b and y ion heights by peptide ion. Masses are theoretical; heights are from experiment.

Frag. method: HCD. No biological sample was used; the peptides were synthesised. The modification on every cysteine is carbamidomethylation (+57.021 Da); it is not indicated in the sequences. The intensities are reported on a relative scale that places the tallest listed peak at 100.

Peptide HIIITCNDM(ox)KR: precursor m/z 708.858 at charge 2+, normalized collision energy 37
```text
175.12:32.1 <y1>
251.15:100.0 <b2>
303.21:7.7 <y2>
364.23:28.2 <b3>
450.25:9.0 <y3>
477.32:6.4 <b4>
527.24:3.8 <y8^2>
839.35:7.7 <y6>
940.40:15.4 <y7>
1053.48:12.8 <y8>
1166.57:32.1 <y9>
1279.65:3.8 <y10>
```

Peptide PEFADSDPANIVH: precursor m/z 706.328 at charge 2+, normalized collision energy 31
```text
156.08:86.0 <y1>
227.10:100.0 <b2>
255.15:32.0 <y2>
368.23:15.0 <y3>
374.17:38.0 <b3>
445.21:11.0 <b4>
482.27:8.0 <y4>
553.31:2.0 <y5>
560.24:19.0 <b5>
647.27:4.0 <b6>
650.36:69.0 <y6>
762.29:34.0 <b7>
765.39:7.0 <y7>
852.42:19.0 <y8>
930.38:6.0 <b9>
967.45:24.0 <y9>
1038.49:21.0 <y10>
1044.43:13.0 <b10>
1157.51:8.0 <b11>
1185.55:29.0 <y11>
1256.58:4.0 <b12>
1314.60:7.0 <y12>
```

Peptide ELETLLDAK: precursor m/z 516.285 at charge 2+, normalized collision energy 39
```text
147.11:33.0 <y1>
218.15:100.0 <y2>
243.13:16.0 <b2>
333.18:63.0 <y3>
446.26:54.0 <y4>
559.34:30.0 <y5>
660.39:39.0 <y6>
789.44:23.0 <y7>
902.52:1.0 <y8>
```